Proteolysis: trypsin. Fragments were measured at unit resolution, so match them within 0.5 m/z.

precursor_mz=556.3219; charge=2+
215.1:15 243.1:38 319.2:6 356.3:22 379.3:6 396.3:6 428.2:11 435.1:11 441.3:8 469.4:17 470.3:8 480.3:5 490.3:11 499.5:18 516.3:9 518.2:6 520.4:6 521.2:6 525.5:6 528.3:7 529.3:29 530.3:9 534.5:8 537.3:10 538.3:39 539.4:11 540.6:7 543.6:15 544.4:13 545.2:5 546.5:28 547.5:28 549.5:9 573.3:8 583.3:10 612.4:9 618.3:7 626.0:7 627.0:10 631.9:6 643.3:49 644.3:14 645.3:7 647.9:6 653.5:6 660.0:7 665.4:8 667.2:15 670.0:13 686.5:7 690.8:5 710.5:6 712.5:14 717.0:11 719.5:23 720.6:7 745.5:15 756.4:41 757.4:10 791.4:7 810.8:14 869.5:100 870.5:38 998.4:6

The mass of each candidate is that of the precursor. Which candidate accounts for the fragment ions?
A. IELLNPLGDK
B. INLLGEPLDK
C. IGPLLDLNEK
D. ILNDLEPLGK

A - IELLNPLGDK. The b and y ions that match come to 12 for A, 2 for B, 3 for C and 3 for D.

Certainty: 0.99
Marked peaks: a2 at 215.1; b2 at 243.1; y3 at 319.2; b3 at 356.3; a4 at 441.3; b4 at 469.4; y5 at 529.3; y5 M+1 at 530.3; precursor-H2O 2+ at 547.5; b5 at 583.3; y6 at 643.3; y6 M+1 at 644.3; y7 at 756.4; y7 M+1 at 757.4; y8 at 869.5; y8 M+1 at 870.5; y9 at 998.4